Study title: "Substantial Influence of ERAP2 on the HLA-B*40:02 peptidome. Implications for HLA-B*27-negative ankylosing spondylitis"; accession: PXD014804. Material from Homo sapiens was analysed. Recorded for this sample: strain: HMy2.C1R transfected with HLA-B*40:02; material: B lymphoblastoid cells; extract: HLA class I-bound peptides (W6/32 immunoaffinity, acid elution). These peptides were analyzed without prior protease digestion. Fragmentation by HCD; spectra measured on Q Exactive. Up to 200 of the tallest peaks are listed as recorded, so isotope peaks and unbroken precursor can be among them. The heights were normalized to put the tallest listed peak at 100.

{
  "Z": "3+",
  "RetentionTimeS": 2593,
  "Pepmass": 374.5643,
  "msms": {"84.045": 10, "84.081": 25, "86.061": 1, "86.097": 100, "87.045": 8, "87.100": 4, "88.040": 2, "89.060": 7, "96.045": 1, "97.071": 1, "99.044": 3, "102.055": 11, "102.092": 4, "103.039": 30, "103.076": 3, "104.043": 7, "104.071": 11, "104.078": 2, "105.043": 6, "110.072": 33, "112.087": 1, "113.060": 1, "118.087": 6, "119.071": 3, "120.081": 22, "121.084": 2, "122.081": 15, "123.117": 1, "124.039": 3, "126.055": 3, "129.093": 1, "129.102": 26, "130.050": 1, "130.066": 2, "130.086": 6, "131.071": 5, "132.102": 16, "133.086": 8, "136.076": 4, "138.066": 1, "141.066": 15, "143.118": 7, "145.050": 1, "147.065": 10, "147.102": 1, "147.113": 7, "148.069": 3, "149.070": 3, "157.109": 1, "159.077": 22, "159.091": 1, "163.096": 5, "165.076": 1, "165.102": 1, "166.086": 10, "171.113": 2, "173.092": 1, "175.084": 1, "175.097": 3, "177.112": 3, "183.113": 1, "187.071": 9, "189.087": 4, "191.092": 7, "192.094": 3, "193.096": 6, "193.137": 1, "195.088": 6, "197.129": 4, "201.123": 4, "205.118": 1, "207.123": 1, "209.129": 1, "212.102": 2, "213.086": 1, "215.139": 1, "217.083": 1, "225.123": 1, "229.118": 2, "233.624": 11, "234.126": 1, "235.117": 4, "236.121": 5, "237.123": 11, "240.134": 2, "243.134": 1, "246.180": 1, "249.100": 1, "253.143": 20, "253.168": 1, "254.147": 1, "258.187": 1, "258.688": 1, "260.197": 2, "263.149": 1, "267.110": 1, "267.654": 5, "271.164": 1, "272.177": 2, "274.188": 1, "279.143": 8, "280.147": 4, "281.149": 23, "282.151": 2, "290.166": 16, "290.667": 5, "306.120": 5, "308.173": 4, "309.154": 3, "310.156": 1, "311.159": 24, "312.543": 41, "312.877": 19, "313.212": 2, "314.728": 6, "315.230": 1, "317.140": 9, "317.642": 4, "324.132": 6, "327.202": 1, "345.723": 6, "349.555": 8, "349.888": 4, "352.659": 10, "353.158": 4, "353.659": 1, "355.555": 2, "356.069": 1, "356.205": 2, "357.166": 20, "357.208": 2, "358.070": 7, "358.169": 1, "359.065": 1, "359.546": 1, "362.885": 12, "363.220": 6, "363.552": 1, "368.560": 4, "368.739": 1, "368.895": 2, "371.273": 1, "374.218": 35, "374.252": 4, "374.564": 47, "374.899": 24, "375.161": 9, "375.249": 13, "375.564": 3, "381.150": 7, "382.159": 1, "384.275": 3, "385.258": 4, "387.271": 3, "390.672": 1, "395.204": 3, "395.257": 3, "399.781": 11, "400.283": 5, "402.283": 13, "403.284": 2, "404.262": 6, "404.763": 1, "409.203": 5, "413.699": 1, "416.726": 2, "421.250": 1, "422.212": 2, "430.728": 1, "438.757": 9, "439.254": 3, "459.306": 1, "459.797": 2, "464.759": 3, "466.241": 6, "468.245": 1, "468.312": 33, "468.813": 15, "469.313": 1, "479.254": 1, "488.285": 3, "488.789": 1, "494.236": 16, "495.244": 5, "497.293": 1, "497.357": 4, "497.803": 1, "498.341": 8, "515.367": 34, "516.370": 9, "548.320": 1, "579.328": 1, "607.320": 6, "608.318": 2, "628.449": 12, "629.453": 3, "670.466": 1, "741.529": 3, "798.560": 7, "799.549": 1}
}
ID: GEHGLIIRVK (near certain, 99%)
PTMs: none | Calculated mass: 1120.6717 Da | Precursor error: -0.5 ppm | Bonds covered: 9 of 9 | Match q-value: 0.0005 | From protein: Nardilysin (NRDC, O43847) | Position in protein: 755-764 | Organism: Homo sapiens
Annotated peaks: 147.113 (y1 +K); 246.180 (y2 +V); 402.283 (y3 +R); 515.367 (y4 +I); 258.187 (y4^2); 628.449 (y5 +I); 314.728 (y5^2); 741.529 (y6 +L); 371.273 (y6^2); 798.560 (y7 +G); 399.781 (y7^2); 468.312 (y8^2 +H); 312.543 (y8^3); 355.555 (y9^3 +E); 187.071 (b2 +GE); 324.132 (b3 +H); 381.150 (b4 +G); 494.236 (b5 +L); 607.320 (b6 +I); 438.757 (b8^2 +IR); 488.285 (b9^2 +V); 129.102 (y1-H2O); 130.086 (y1-NH3); 385.258 (y3-NH3); 497.357 (y4-H2O); 498.341 (y4-NH3); 459.797 (y8-NH3^2); 306.120 (b3-H2O); 159.077 (a2); 353.158 (a4); 466.241 (a5); 579.328 (a6); 368.560 (p-H2O^3); 374.564 (p^3); 308.173 (internal HGL); 84.045 (E-H2O immonium); 84.081 (K-NH3 immonium); 86.097 (L/I immonium); 102.055 (E immonium); 110.072 (H immonium); 112.087 (R-NH3 immonium); 87.100 (L/I immonium 13C); 312.877 (y8^3 13C); 313.212 (y8^3 13C2); 315.230 (y5^2 13C); 368.895 (p-H2O^3 13C); 374.899 (p^3 13C); 400.283 (y7^2 13C); 403.284 (y3 13C); 468.813 (y8^2 13C); 469.313 (y8^2 13C2); 488.789 (b9^2 13C); 495.244 (b5 13C); 516.370 (y4 13C); 608.318 (b6 13C); 629.453 (y5 13C)